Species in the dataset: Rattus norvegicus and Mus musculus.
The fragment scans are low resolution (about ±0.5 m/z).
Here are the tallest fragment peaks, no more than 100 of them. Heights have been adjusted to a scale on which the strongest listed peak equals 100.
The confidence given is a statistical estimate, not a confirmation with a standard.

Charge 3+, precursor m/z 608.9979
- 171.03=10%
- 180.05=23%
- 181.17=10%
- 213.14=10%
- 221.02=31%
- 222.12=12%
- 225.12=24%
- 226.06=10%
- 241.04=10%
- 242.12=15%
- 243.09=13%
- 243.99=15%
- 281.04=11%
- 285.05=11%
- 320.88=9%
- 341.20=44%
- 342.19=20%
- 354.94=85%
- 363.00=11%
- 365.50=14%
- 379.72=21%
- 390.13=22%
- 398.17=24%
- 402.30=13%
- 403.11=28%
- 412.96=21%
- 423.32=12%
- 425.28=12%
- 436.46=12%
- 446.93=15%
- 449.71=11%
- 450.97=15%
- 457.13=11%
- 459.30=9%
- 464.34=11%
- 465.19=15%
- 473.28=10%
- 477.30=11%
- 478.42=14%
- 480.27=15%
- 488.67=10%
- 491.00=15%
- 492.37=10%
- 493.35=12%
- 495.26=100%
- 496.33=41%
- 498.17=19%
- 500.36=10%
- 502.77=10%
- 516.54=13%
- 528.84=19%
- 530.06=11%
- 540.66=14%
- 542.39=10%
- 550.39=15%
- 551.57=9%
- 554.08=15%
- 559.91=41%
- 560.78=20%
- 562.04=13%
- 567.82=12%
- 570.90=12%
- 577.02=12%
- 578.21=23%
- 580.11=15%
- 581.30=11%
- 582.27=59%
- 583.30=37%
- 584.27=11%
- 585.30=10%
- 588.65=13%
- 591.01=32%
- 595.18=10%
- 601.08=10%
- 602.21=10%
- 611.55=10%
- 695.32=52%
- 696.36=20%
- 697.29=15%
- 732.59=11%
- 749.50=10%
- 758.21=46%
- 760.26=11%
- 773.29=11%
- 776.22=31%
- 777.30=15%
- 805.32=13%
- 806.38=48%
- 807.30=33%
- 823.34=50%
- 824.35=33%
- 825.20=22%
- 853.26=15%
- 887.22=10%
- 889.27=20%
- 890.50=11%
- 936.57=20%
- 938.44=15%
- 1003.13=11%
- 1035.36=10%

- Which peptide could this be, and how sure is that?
  IM[Oxidation]ETSPTLLQISPGPPK (confidence 99%)

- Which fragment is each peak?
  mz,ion
495.26,y5
582.27,y6
695.32,y7
823.34,y8
341.20,y3
496.33,y5+i
824.35,y8+i
776.22,b7
398.17,y4
578.21,b5
390.13,b3
936.57,y9
696.36,y7+i
777.30,b7+i

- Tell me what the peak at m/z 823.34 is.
  Assignment for m/z 823.34: y8, i.e. the last 8 residues (QISPGPPK), charge 1+.